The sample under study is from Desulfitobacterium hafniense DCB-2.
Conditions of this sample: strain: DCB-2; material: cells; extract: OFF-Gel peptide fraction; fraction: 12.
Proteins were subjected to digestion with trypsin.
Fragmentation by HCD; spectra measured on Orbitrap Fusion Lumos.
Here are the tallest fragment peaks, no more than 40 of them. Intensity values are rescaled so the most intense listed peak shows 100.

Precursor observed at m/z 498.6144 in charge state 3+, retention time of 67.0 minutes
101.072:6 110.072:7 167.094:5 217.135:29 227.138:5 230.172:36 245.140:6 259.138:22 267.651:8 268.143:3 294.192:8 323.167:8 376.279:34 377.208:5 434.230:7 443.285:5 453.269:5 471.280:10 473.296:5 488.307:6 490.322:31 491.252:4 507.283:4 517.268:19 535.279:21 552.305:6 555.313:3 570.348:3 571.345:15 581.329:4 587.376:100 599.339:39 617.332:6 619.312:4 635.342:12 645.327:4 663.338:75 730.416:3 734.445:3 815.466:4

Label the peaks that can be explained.
m/z 101.07: immonium Q
m/z 230.17: intact tag
m/z 294.19: y3 2+
m/z 376.28: y1
m/z 377.21: b1
m/z 434.23: b2
m/z 471.28: b3-CH4SO
m/z 473.30: y2-NH3
m/z 490.32: y2
m/z 507.28: a3
m/z 517.27: b3-H2O
m/z 535.28: b3
m/z 570.35: y3-NH3
m/z 587.38: y3
m/z 599.34: b4-CH4SO
m/z 635.34: a4
m/z 645.33: b4-H2O
m/z 663.34: b4
m/z 734.45: y4

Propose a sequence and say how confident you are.
* [TMT6plex]-M[Oxidation]GTQPFPNK[TMT6plex] [secure]

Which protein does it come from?
Uroporphyrinogen decarboxylase (URO-D) domain-containing protein (Dhaf_3885, B8FSB3), residues 222 to 230.

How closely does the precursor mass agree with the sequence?
Calc. m/z 498.6111, error +6.7 ppm.

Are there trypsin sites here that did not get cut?
Missed cleavages: none.